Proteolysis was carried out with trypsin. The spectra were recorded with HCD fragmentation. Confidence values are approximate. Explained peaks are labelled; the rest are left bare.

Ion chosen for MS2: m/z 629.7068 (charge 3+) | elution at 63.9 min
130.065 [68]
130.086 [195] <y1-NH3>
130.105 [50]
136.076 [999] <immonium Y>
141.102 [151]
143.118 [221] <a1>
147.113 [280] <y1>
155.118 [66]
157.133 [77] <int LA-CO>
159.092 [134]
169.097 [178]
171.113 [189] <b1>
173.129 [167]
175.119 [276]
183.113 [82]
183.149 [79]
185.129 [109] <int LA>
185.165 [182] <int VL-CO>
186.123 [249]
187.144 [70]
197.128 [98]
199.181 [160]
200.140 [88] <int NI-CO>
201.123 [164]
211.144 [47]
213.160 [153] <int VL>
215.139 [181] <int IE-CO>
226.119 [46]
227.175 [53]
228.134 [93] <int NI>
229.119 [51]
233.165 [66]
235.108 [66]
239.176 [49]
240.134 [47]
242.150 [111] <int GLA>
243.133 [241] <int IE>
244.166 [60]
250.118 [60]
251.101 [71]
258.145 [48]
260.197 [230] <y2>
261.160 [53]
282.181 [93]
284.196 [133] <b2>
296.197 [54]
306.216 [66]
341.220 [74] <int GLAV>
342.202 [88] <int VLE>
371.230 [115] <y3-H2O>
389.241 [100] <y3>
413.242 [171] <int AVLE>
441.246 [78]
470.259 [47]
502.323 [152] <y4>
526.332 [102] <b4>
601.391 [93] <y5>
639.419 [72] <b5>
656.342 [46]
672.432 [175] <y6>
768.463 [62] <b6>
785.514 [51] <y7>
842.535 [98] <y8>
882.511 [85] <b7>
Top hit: [+57.0215]-LLKNIENYGLAVLEIK, 75%; LLK[+57.0215]NIENYGLAVLEIK, 15%
Positional isomers that this scan does not fully resolve.